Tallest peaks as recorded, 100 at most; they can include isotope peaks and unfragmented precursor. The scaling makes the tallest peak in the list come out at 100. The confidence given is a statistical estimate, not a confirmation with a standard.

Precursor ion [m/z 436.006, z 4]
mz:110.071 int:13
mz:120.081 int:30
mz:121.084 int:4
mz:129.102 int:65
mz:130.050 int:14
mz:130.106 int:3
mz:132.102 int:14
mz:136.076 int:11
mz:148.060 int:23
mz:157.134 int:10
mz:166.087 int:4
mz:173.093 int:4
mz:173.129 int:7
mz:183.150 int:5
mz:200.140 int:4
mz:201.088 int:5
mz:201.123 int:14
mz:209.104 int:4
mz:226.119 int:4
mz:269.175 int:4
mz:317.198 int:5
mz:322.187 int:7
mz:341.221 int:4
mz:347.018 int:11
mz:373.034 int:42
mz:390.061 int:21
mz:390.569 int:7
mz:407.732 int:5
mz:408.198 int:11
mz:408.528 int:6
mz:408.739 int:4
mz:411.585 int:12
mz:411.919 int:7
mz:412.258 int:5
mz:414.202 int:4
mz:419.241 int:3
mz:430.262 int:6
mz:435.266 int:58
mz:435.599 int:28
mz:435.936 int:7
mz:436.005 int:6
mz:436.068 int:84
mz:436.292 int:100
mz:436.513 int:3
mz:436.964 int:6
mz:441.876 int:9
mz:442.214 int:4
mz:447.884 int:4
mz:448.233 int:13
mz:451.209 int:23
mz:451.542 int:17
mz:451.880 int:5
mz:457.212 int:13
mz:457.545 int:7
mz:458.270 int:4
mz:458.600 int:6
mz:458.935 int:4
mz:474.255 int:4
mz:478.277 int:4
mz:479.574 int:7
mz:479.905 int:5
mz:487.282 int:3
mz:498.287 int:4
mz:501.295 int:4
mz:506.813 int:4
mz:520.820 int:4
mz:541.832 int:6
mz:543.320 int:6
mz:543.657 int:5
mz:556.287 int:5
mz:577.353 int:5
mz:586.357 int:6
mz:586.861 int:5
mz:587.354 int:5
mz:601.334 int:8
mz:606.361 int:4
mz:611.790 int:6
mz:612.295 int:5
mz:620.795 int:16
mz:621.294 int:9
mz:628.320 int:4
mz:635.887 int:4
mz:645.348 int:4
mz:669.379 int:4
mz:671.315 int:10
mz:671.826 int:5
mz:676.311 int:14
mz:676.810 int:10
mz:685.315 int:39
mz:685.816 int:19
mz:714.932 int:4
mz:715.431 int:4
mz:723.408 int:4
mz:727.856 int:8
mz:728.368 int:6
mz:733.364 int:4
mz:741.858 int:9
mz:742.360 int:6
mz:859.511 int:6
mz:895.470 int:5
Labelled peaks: y1 +L = 132.102, y4 +KMS = 478.277, y5 +K = 606.361, y8 +PGV = 859.511, y8²⁺ = 430.262, y9²⁺ +N = 487.282, y11²⁺ +DL = 601.334, y15³⁺ = 543.320, b3 +[+42.0106]-AKV = 341.221, y2-H2O = 201.123, y15³⁺+i = 543.657
Putative IDs:
1) [+42.0106]-AKVAKDLNPGVKKMSL | 0.90
Modified residues: acetylation on the N-terminus
Elemental formula: C77H137N21O22S
From protein: LIM and cysteine-rich domains protein 1 (LMCD1, Q9NZU5)
Measured neutral mass: 1739.995 Da
Order not fixed by the main ion series: K2-V3, A4-K5, D6-L7, P9-V11, K13-S15

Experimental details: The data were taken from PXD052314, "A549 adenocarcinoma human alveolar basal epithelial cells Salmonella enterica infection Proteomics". Organisms in this study: Escherichia coli and Homo sapiens. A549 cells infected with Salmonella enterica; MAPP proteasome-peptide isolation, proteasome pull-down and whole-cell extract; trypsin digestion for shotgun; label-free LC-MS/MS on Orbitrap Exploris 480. The sample: strain: A549; material: cells. Data were acquired on peptides that had not been treated with a protease. Measured on Orbitrap Exploris 480 (HCD).